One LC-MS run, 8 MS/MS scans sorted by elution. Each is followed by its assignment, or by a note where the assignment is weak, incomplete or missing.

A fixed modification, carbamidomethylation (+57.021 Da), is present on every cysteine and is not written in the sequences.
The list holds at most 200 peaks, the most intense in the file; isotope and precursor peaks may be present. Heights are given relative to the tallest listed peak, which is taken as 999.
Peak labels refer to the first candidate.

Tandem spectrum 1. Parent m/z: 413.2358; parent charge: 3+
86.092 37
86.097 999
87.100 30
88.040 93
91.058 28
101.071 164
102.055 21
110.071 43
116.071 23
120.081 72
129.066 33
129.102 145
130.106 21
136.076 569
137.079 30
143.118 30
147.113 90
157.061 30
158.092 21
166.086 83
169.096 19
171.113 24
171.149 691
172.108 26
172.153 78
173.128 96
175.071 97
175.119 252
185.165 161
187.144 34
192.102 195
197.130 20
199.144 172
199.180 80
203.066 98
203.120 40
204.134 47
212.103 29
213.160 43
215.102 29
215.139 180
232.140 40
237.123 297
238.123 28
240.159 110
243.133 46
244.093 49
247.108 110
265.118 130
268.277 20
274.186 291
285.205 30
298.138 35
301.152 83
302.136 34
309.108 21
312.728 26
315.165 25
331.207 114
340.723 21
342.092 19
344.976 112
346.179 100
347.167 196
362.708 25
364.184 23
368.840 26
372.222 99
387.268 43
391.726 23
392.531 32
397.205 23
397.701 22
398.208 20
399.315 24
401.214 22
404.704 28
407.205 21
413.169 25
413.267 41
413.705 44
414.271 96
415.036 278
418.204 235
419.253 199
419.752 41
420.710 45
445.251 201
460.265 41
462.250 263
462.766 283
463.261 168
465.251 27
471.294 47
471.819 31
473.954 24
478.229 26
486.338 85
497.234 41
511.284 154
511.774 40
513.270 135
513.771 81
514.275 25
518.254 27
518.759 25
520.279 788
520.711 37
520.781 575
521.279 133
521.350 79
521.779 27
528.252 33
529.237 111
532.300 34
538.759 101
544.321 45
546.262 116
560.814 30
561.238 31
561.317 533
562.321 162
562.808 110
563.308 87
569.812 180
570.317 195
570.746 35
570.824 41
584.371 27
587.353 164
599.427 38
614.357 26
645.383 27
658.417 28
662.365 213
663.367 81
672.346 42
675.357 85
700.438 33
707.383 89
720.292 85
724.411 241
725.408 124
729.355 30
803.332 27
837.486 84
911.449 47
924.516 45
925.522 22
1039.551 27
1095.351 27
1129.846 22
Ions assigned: 147.113 y1, 204.134 y2, 301.152 y3, 511.284 y5, 724.411 y7, 362.708 y7 2+, 837.486 y8, 419.253 y8 2+, 924.516 y9, 462.766 y9 2+, 1039.551 y10, 520.279 y10 2+, 569.812 y11 2+, 199.144 b2, 129.102 y1-H2O, 397.205 y4-NH3, 707.383 y7-NH3, 511.774 y10-NH3 2+, 560.814 y11-H2O 2+, 460.265 b9-H2O 2+, 171.149 a2, 302.136 int VDS, 86.097 immonium L/I, 88.040 immonium D, 87.100 immonium L/I M+1, 130.106 y1-H2O M+1, 172.153 a2 M+1, 419.752 y8 2+ M+1, 520.781 y10 2+ M+1, 521.279 y10 2+ M+2, 521.779 y10 2+ M+3, 570.317 y11 2+ M+1, 570.824 y11 2+ M+2, 725.408 y7 M+1, 925.522 y9 M+1
Candidates, best first:
#1 VVDSLGRPID(-h2o)GK	85%
Modified residues: dehydration on D10
Formula: C54H92N16O17
Share of listed intensity explained: 39%
Bonds covered: 9 of 11
Stretches of unproven order: G6-R7, P8-I9

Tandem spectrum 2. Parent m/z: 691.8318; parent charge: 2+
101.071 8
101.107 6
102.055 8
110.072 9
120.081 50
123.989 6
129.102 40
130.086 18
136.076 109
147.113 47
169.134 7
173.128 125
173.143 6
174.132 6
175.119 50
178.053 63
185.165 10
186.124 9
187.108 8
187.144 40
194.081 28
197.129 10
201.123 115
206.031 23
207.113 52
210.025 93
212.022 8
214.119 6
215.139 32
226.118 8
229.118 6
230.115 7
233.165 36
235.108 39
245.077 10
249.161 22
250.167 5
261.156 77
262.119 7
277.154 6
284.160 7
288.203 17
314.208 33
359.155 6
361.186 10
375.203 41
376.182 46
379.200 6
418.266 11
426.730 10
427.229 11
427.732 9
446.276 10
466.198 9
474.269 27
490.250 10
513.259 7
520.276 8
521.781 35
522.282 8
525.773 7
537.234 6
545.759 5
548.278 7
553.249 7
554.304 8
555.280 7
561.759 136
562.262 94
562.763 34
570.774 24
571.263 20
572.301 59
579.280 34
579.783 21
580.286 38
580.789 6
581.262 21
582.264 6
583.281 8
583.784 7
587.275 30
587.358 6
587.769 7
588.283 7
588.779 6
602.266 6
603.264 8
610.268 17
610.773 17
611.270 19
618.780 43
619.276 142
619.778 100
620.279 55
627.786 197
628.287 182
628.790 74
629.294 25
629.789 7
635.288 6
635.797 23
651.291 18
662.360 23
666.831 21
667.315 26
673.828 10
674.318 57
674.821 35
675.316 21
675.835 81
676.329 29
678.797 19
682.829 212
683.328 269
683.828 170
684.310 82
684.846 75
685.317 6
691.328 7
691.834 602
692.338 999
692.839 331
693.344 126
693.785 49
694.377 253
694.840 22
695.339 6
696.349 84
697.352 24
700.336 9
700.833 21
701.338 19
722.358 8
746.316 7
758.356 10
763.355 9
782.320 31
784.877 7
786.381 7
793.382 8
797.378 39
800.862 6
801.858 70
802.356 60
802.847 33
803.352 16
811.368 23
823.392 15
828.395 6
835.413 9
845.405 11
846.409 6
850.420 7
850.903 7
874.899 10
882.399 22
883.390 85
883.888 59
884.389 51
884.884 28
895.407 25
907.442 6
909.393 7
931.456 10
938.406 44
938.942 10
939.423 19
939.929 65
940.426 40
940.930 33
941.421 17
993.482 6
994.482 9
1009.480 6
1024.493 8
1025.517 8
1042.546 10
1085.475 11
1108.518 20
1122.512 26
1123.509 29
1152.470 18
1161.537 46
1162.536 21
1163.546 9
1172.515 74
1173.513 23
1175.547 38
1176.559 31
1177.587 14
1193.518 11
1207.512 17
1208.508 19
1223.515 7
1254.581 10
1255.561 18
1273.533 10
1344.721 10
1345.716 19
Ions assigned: 147.113 y1, 376.182 y3, 572.301 y5, 909.393 y8, 561.759 y10 2+, 635.288 y11 2+, 261.156 b2, 375.203 b3, 474.269 b4, 587.358 b5, 811.368 b7, 1122.512 b10, 129.102 y1-H2O, 130.086 y1-NH3, 359.155 y3-NH3, 555.280 y5-NH3, 553.249 y10-NH3 2+, 233.165 a2, 446.276 a4, 682.829 precursor-H2O 2+, 683.328 precursor-NH3 2+, 691.834 precursor 2+, 361.186 int FNV, 101.107 immonium K, 120.081 immonium F, 562.262 y10 2+ M+1, 562.763 y10 2+ M+2, 683.828 precursor-NH3 2+ M+1, 692.338 precursor 2+ M+1, 692.839 precursor 2+ M+2, 693.344 precursor 2+ M+3, 1123.509 b10 M+1
Candidates, best first:
#1 IFNVLGEPVDNK and a calcium ion in place of two protons (+37.947 Da), position not fixed by the fragments	40%

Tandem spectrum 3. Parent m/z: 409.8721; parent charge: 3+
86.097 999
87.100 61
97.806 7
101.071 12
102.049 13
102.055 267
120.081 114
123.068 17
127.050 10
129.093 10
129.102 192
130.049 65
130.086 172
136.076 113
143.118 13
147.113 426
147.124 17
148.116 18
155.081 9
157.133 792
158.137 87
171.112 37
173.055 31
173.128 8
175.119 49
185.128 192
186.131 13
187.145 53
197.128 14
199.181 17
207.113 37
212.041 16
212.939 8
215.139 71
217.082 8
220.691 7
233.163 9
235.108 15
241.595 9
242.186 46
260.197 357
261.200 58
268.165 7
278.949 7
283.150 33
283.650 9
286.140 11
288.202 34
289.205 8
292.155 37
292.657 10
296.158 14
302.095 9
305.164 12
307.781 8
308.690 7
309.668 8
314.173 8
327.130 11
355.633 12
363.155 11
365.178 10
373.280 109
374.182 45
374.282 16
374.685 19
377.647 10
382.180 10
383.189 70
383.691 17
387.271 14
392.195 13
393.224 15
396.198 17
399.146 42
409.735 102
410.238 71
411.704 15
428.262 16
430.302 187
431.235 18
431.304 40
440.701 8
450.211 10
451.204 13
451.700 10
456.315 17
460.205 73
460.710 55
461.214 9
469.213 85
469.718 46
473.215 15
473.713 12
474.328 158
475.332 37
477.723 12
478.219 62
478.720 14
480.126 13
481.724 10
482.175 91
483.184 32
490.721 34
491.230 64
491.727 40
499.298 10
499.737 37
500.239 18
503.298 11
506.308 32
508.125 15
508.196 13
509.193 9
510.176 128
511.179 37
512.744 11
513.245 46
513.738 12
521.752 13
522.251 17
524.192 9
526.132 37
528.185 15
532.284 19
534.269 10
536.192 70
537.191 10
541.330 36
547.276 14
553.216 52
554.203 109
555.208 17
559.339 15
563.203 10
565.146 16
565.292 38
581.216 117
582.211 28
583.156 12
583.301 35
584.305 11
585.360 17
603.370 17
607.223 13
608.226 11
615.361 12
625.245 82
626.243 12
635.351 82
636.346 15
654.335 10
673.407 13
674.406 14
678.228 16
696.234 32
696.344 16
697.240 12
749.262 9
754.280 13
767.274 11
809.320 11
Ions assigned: 147.113 y1, 260.197 y2, 373.280 y3, 187.145 y3 2+, 474.328 y4, 603.370 y5, 674.406 y6, 185.128 b2, 554.203 b5, 625.245 b6, 754.280 b7, 129.102 y1-H2O, 130.086 y1-NH3, 242.186 y2-H2O, 456.315 y4-H2O, 585.360 y5-H2O, 393.224 y7-H2O 2+, 513.245 y9-H2O 2+, 268.165 b3-H2O, 536.192 b5-H2O, 157.133 a2, 197.128 int LT-H2O, 215.139 int LT, 86.097 immonium L/I, 102.055 immonium E, 87.100 immonium L/I M+1, 148.116 y1 M+1, 158.137 a2 M+1, 186.131 b2 M+1, 261.200 y2 M+1, 374.282 y3 M+1, 475.332 y4 M+1, 537.191 b5-H2O M+1, 555.208 b5 M+1, 626.243 b6 M+1
Candidates, best first:
#1 ALTDEAETLLK and an aluminium ion in place of three protons (+23.958 Da), position not fixed by the fragments	90%

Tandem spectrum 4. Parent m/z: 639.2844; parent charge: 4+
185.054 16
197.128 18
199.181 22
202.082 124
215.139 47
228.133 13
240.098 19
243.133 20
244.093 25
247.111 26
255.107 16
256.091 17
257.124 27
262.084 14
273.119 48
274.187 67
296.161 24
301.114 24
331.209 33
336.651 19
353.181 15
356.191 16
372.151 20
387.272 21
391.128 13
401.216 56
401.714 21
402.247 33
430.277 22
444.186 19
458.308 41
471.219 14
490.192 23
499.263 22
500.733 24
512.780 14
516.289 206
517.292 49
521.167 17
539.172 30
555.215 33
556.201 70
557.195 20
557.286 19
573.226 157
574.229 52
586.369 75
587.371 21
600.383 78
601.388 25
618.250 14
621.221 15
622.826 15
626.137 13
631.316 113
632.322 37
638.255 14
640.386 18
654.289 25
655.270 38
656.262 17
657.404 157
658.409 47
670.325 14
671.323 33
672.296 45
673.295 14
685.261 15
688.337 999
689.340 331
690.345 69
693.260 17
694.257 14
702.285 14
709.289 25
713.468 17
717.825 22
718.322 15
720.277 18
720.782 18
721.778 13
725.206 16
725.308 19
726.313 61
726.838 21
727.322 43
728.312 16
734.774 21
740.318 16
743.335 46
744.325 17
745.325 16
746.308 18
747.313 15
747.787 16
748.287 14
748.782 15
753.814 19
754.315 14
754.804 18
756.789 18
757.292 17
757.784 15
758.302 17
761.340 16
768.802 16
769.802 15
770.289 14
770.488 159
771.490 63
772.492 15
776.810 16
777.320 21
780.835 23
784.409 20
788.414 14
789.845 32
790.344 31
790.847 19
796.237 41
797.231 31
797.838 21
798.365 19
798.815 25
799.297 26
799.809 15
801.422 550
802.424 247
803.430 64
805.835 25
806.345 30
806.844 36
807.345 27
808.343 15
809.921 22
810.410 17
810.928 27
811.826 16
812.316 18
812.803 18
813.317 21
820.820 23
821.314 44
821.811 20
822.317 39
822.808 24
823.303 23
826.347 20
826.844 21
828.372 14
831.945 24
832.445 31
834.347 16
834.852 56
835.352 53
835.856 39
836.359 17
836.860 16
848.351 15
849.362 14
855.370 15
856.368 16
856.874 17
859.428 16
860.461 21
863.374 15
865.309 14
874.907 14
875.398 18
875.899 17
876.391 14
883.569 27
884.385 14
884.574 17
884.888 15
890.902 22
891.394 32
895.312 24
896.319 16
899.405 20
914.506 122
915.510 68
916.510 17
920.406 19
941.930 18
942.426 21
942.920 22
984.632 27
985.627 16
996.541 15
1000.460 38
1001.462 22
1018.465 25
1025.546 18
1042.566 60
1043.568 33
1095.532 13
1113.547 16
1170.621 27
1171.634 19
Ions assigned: 274.187 y2, 402.247 y3, 516.289 y4, 631.316 y5, 688.337 y6, 801.422 y7, 401.216 y7 2+, 914.506 y8, 1042.566 y9, 1170.621 y10, 806.345 y13 2+, 202.082 b2, 273.119 b3, 444.186 b5, 573.226 b6, 672.296 b7, 743.335 b8, 499.263 y4-NH3, 670.325 y6-H2O, 1025.546 y9-NH3, 512.780 y9-H2O 2+, 848.351 y14-NH3 2+, 185.054 b2-NH3, 255.107 b3-H2O, 256.091 b3-NH3, 555.215 b6-H2O, 556.201 b6-NH3, 654.289 b7-H2O, 655.270 b7-NH3, 228.133 int VQ, 244.093 int NE, 257.124 int QQ, 262.084 int TC, 301.114 int GNE, 356.191 int VQQ, 372.151 int AGNE, 401.714 y7 2+ M+1, 517.292 y4 M+1, 574.229 b6 M+1, 632.322 y5 M+1, 673.295 b7 M+1, 689.340 y6 M+1, 690.345 y6 M+2, 802.424 y7 M+1, 803.430 y7 M+2, 806.844 y13 2+ M+1, 807.345 y13 2+ M+2, 915.510 y8 M+1, 916.510 y8 M+2, 1043.568 y9 M+1, 1171.634 y10 M+1
Candidates, best first:
#1 NSAGNEVAVTCEVQQLLGDNQVR with an iron(III) ion in place of three protons (+52.911 Da) (unlocalised)	90%

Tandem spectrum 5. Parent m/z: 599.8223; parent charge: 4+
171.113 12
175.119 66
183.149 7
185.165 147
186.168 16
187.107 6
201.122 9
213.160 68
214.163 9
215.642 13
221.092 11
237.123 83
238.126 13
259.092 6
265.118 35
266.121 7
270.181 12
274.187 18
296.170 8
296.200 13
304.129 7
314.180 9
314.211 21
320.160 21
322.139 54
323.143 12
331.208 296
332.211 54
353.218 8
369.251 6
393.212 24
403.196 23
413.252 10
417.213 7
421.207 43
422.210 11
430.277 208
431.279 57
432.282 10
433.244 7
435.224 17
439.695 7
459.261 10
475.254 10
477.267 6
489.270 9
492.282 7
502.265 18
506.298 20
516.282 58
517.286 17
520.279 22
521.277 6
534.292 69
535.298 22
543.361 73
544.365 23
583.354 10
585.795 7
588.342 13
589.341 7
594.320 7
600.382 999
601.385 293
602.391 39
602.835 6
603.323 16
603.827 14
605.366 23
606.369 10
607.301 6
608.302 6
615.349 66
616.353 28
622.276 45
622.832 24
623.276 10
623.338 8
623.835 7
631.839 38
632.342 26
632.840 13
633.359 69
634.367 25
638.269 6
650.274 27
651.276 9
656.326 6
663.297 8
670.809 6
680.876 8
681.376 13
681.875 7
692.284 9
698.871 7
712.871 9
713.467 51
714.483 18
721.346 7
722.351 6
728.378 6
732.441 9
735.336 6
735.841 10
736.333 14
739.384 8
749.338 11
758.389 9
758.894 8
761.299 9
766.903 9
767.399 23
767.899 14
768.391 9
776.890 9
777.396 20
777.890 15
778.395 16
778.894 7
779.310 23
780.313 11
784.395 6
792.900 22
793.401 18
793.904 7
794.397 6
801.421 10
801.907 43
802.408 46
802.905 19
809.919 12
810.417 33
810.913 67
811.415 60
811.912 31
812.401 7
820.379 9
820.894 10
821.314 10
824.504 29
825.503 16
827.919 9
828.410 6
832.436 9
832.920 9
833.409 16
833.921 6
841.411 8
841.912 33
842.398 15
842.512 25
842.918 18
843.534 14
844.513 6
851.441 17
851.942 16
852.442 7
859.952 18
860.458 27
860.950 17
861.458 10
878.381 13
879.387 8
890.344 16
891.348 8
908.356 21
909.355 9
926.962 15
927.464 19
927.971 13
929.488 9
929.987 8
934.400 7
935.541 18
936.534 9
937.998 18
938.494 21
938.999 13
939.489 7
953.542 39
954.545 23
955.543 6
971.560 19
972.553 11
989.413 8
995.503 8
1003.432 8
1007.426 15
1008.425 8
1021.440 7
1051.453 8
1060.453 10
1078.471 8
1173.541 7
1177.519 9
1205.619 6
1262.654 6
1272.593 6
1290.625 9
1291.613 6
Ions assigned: 175.119 y1, 274.187 y2, 331.208 y3, 430.277 y4, 215.642 y4 2+, 543.361 y5, 713.467 y7, 842.512 y8, 995.503 y9, 603.323 y11 2+, 832.920 y16 2+, 213.160 b2, 477.267 b4, 534.292 b5, 633.359 b6, 314.180 y3-NH3, 413.252 y4-NH3, 583.354 y6-NH3, 824.504 y8-H2O, 594.320 y11-H2O 2+, 296.200 b3-H2O, 459.261 b4-H2O, 516.282 b5-H2O, 615.349 b6-H2O, 185.165 a2, 506.298 a5, 605.366 a6, 171.113 int IG, 187.107 int VS, 201.122 int VT, 221.092 int YG, 237.123 int TY-CO, 265.118 int TY, 270.181 int GLV, 304.129 int TYG-H2O, 320.160 int YGV, 322.139 int TYG, 369.251 int LVGV, 421.207 int VTYG, 186.168 a2 M+1, 214.163 b2 M+1, 238.126 int TY-CO M+1, 266.121 int TY M+1, 323.143 int TYG M+1, 332.211 y3 M+1, 422.210 int VTYG M+1, 431.279 y4 M+1, 432.282 y4 M+2, 517.286 b5-H2O M+1, 535.298 b5 M+1, 544.365 y5 M+1, 603.827 y11 2+ M+1, 606.369 a6 M+1, 616.353 b6-H2O M+1, 634.367 b6 M+1, 825.503 y8-H2O M+1
Candidates, best first:
#1 LVTYGVVSGDVTPIEEIGLVGVR with an aluminium ion in place of three protons (+23.958 Da); the site is not settled	90%

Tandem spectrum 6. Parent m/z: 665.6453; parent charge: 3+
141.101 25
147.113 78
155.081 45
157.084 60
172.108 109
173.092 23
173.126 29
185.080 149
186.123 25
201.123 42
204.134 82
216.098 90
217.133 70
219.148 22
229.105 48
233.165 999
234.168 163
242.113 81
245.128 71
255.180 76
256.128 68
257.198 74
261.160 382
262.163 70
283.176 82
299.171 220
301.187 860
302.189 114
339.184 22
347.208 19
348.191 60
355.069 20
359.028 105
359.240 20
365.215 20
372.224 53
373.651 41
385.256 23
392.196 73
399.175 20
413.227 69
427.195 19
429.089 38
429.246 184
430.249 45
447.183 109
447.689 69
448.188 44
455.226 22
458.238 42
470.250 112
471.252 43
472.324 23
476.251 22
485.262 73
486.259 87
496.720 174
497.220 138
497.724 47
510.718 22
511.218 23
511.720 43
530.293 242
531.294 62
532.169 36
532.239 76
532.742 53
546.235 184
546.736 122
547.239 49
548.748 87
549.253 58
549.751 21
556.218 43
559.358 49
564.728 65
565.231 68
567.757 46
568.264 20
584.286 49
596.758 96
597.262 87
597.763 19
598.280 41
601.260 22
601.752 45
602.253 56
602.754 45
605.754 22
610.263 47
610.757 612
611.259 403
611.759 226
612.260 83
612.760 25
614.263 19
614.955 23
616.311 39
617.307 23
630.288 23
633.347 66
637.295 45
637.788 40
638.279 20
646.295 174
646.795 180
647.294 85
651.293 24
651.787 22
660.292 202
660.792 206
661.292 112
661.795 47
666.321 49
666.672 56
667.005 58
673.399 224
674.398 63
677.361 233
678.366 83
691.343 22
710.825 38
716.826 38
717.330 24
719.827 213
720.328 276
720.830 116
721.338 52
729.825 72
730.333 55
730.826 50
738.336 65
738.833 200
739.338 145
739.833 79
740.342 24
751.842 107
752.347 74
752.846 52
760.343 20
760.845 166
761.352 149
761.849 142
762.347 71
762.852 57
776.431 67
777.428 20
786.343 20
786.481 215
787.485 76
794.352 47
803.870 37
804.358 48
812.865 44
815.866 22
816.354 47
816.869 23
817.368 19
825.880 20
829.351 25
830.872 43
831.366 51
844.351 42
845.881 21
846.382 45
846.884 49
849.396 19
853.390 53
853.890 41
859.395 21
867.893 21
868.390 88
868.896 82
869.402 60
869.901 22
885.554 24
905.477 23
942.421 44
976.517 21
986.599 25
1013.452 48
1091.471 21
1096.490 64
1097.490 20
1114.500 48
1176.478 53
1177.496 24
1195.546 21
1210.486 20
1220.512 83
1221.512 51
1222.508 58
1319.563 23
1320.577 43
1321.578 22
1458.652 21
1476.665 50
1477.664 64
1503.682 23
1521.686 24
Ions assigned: 147.113 y1, 204.134 y2, 301.187 y3, 372.224 y4, 429.246 y5, 530.293 y6, 677.361 y7, 339.184 y7 2+, 776.431 y8, 638.279 y12 2+, 760.343 y14 2+, 867.893 y16 2+, 261.160 b2, 348.191 b3, 476.251 b4, 186.123 y2-H2O, 283.176 y3-H2O, 815.866 y15-NH3 2+, 458.238 b4-H2O, 233.165 a2, 392.196 int PFF, 234.168 a2 M+1, 262.163 b2 M+1, 302.189 y3 M+1, 430.249 y5 M+1, 531.294 y6 M+1, 678.366 y7 M+1, 777.428 y8 M+1
Candidates, best first:
#1 FLSQPFFVAEVFTGAPGK + an iron(III) ion in place of three protons (+52.911 Da) (site open)	90%

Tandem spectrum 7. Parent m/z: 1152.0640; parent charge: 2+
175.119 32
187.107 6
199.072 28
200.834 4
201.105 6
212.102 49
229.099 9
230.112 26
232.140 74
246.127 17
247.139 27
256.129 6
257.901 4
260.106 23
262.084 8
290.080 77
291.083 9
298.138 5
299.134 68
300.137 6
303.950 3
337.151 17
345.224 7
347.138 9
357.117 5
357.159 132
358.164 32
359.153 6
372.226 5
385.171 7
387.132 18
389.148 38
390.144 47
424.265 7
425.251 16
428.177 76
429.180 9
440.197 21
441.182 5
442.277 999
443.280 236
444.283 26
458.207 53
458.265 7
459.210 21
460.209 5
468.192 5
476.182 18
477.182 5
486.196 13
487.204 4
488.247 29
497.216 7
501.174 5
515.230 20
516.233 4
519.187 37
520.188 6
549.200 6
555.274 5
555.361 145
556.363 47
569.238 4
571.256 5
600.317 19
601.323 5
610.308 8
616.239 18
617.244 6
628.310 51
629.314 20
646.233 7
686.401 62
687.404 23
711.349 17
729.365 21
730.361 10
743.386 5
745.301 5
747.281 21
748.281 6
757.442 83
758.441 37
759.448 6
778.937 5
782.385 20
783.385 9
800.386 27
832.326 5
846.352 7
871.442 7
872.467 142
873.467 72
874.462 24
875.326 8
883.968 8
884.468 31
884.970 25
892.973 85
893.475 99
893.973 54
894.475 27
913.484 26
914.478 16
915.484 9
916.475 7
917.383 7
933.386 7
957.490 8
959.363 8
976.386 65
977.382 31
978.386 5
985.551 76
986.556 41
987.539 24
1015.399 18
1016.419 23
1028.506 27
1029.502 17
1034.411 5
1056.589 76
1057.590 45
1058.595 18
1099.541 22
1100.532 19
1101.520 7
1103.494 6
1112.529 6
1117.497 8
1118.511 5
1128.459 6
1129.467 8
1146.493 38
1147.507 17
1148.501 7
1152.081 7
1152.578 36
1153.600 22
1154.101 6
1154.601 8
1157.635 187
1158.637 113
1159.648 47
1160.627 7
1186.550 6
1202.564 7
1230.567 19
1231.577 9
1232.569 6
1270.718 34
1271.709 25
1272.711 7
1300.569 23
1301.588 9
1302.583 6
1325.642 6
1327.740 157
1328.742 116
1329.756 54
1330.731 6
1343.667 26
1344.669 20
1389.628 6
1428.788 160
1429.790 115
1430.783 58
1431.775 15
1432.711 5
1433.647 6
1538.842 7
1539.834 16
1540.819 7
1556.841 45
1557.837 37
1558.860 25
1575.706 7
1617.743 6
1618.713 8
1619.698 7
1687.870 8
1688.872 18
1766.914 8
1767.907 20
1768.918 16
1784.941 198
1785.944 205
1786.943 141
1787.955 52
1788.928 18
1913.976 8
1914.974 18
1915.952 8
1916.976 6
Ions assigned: 175.119 y1, 232.140 y2, 345.224 y3, 442.277 y4, 555.361 y5, 686.401 y6, 757.442 y7, 872.467 y8, 985.551 y9, 1056.589 y10, 1157.635 y11, 1270.718 y12, 1327.740 y13, 1428.788 y14, 1556.841 y15, 1784.941 y17, 892.973 y17 2+, 1913.976 y18, 957.490 y18 2+, 230.112 b2, 390.144 b3, 519.187 b4, 616.239 b5, 747.281 b6, 976.386 b8, 1146.493 b10, 424.265 y4-H2O, 425.251 y4-NH3, 1538.842 y15-H2O, 1766.914 y17-H2O, 1767.907 y17-NH3, 883.968 y17-H2O 2+, 884.468 y17-NH3 2+, 1028.506 y19-H2O 2+, 212.102 b2-H2O, 501.174 b4-H2O, 959.363 b8-NH3, 1015.399 b9-H2O, 1129.467 b10-NH3, 1300.569 b12-H2O, 201.105 int PM-CO, 229.099 int PM, 260.106 int VC, 262.084 int CE-CO, 290.080 int CE, 357.159 int PMQ, 387.132 int CEP, 389.148 int VCE, 458.207 int PMQT, 515.230 int PMQTG, 628.310 int PMQTGI, 291.083 int CE M+1, 358.164 int PMQ M+1, 443.280 y4 M+1, 444.283 y4 M+2, 459.210 int PMQT M+1, 460.209 int PMQT M+2, 516.233 int PMQTG M+1, 520.188 b4 M+1, 556.363 y5 M+1, 617.244 b5 M+1, 629.314 int PMQTGI M+1, 687.404 y6 M+1, 748.281 b6 M+1, 758.441 y7 M+1, 759.448 y7 M+2, 873.467 y8 M+1, 884.970 y17-NH3 2+ M+1, 893.475 y17 2+ M+1, 893.973 y17 2+ M+2, 894.475 y17 2+ M+3, 977.382 b8 M+1, 978.386 b8 M+2, 986.556 y9 M+1, 1057.590 y10 M+1, 1058.595 y10 M+2, 1158.637 y11 M+1, 1159.648 y11 M+2, 1328.742 y13 M+1, 1329.756 y13 M+2, 1429.790 y14 M+1, 1430.783 y14 M+2, 1431.775 y14 M+3, 1557.837 y15 M+1, 1768.918 y17-NH3 M+1, 1785.944 y17 M+1, 1786.943 y17 M+2, 1787.955 y17 M+3, 1914.974 y18 M+1
Candidates, best first:
#1 (carb)-SVCEPMQTGITAIDAMIPIGR	85%
Modified residues: carbamylation on the N-terminus
Formula: C96H163N27O32S3
Share of listed intensity explained: 81%
Bonds covered: 19 of 20
Stretches of unproven order: S1-V2

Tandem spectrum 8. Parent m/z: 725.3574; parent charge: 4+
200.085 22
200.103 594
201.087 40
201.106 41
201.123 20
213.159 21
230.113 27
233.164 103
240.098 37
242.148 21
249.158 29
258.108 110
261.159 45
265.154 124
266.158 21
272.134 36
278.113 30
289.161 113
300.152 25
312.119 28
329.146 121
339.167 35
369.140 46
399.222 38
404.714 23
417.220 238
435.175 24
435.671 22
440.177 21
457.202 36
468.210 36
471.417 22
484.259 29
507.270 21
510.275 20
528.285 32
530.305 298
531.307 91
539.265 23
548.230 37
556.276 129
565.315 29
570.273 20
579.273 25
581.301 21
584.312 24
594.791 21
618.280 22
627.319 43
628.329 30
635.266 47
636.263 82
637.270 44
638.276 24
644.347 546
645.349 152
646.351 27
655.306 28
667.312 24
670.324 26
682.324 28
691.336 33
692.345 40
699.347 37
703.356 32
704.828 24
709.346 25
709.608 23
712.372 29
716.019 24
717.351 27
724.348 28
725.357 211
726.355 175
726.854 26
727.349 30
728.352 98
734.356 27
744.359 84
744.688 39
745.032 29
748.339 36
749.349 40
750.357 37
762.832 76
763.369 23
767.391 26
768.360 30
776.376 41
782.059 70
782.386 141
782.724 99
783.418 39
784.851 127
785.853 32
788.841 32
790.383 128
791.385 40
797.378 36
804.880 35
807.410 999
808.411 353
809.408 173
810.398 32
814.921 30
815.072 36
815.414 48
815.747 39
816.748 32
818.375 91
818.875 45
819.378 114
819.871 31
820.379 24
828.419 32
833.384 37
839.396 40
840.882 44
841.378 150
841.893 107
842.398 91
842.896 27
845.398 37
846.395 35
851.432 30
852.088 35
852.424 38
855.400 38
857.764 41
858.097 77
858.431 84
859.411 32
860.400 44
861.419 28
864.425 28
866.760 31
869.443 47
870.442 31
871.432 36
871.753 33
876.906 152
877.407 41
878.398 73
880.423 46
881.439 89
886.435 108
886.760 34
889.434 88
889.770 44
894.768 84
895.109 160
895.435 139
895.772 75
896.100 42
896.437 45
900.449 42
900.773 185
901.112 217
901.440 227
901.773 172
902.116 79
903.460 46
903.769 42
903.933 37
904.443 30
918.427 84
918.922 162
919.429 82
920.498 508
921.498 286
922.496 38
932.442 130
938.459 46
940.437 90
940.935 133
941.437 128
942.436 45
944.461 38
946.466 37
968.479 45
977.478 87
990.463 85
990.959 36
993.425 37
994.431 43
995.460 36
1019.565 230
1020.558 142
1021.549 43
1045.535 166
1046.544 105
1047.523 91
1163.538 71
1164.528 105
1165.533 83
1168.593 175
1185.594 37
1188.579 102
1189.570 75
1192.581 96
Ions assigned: 289.161 y2, 417.220 y3, 530.305 y4, 644.347 y5, 807.410 y6, 920.498 y7, 1019.565 y8, 900.449 y23 3+, 200.103 b2, 329.146 b3, 457.202 b4, 556.276 b5, 507.270 b9 2+, 840.882 b15 2+, 940.437 b17 2+, 272.134 y2-NH3, 627.319 y5-NH3, 790.383 y6-NH3, 903.460 y7-NH3, 312.119 b3-NH3, 440.177 b4-NH3, 725.357 precursor 4+, 201.123 int LS, 213.159 int VL, 230.113 int QE-CO, 240.098 int QE-H2O, 242.148 int LQ, 258.108 int QE, 278.113 int YN, 201.106 b2 M+1, 531.307 y4 M+1, 645.349 y5 M+1, 646.351 y5 M+2, 791.385 y6-NH3 M+1, 808.411 y6 M+1, 809.408 y6 M+2, 921.498 y7 M+1, 922.496 y7 M+2, 940.935 b17 2+ M+1, 941.437 b17 2+ M+2
Candidates, best first:
#1 AQEQVLSTRPFADALAQVLYNLQNR with an iron(III) ion in place of three protons (+52.911 Da) (unlocalised)	90%

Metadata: The sample material stems from Synechocystis sp. PCC 6803 substr. GT-S. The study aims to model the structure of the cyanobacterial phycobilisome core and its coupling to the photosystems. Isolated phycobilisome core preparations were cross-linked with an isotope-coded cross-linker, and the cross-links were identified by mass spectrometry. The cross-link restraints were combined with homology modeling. Sample details: treatment: BS3 chemical cross-linking. Enzymatic digestion was performed using trypsin. The experiment used Q Exactive HF as its mass spectrometer.